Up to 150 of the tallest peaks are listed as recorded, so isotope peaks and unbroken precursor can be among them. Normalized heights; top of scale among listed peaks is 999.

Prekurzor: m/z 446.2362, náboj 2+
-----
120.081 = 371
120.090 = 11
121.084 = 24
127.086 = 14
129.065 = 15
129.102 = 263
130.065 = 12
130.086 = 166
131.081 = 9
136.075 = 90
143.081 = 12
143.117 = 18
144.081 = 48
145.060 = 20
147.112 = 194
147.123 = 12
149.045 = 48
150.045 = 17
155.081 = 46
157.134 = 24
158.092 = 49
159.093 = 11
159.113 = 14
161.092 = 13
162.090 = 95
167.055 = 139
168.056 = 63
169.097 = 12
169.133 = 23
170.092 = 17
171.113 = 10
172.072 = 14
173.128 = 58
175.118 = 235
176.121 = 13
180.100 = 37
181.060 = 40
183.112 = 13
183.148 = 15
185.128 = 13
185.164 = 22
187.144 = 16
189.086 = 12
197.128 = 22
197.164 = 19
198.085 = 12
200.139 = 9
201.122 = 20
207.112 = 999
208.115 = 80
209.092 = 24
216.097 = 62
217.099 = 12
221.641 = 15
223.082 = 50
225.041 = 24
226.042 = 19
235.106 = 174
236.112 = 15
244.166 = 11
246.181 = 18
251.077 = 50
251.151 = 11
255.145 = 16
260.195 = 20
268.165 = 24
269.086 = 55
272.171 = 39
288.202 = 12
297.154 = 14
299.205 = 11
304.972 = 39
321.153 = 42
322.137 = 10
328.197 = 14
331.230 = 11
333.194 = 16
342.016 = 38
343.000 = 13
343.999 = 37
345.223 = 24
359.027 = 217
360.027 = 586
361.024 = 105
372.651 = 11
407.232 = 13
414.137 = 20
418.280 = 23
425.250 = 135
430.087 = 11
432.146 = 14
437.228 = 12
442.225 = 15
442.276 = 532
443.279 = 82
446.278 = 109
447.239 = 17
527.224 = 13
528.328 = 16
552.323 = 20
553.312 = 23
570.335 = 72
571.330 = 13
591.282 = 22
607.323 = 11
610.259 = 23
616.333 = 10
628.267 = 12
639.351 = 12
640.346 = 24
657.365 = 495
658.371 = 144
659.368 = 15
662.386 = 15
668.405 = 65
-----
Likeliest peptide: SFSQPGLR, probability 99%
Elemental formula: C39H62N12O12
Calculated monoisotopic mass: 890.4610 Da
Precursor mass error: -3.6 ppm
Cleavages seen: 6 of 7
Taxon: Mus musculus
Precursor neutral mass: 890.458 Da
Stretches of unproven order: S1-F2
Peak annotations: imm F = 120.081, imm F iso1 = 121.084, internal-PG-CO = 127.086, internal-GL-CO = 143.117, internal-PG = 155.081, y1-NH3 = 158.092, internal-GL = 171.113, y1 = 175.118, y1 iso1 = 176.121, internal-SQ-H2O = 198.085, a2 = 207.112, a2 iso1 = 208.115, internal-SQ = 216.097, internal-SQ iso1 = 217.099, y4++ = 221.641, b2 = 235.106, b2 iso1 = 236.112, internal-PGL = 268.165, y2 = 288.202, b3 = 322.137, y3-NH3 = 328.197, y3 = 345.223, y4-NH3 = 425.250, prec-H2O++ = 437.228, y4 = 442.276, y4 iso1 = 443.279, y5-NH3 = 553.312, y5 = 570.335, y6-H2O = 639.351, y6 = 657.365, y6 iso1 = 658.371

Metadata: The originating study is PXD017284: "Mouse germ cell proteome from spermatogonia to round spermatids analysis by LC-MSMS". This sample is of Mus musculus origin. Sample conditions: material: male germ cells; fraction: fraction 3. The proteins were cleaved with trypsin. MS2 spectra: HCD, acquired on Q Exactive HF.